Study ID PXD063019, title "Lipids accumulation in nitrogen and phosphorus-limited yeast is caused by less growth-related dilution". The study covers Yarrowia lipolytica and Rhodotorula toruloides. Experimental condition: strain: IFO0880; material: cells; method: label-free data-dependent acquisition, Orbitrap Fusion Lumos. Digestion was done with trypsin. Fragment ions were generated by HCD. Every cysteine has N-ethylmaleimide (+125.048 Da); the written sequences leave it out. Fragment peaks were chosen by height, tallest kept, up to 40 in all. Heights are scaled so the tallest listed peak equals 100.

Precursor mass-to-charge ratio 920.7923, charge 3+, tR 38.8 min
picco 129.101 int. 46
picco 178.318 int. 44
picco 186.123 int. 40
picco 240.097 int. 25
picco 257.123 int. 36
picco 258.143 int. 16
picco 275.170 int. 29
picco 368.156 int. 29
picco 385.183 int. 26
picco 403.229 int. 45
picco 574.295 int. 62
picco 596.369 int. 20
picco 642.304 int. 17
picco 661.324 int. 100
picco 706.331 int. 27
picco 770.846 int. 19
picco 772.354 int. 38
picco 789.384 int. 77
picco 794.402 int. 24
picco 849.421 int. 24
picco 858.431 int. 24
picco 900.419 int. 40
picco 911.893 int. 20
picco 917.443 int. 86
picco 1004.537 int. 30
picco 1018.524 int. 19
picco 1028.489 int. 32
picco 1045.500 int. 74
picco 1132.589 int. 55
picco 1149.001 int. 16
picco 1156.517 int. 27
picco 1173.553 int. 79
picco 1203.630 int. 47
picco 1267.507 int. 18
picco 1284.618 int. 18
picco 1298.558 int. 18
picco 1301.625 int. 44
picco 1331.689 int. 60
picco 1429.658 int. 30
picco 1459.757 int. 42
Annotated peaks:
275.170,y2
403.229,y4
574.295,y6
661.324,y7
789.384,y8
917.443,y9
1045.500,y10
1173.553,y11
1301.625,y12
1429.658,y13
186.123,b2
596.369,b6
1004.537,b10
1132.589,b11
1203.630,b12
1331.689,b13
1459.757,b14
794.402,b15^2
858.431,b16^2
129.101,y1-18
258.143,y2-17
772.354,y8-17
900.419,y9-17
1028.489,y10-17
1156.517,y11-17
642.304,y12-18^2
706.331,y13-18^2
770.846,y14-17^2
849.421,b16-18^2
257.123,internal QQ
385.183,internal QQQ
Likeliest peptide: GKPLSLSSSFQAQQQQQQQSGNGAQK, 0.99
Mods: none | Calculated mass: 2759.3587 Da | Precursor error: -1.3 ppm | Matched intensity: 86% | Bond coverage: 15 of 25 | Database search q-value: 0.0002 | Protein match: Spo12 family protein (FGENESH: predicted gene_12.310, A0A0K3CKX3) | Position in protein: 85-110 | Taxon: Rhodotorula toruloides | Observed mass: 2759.355 Da | Residues whose order the peaks leave open: G1-K2, P3-L6, S7-F10, G21-N22, G23-A24, Q25-K26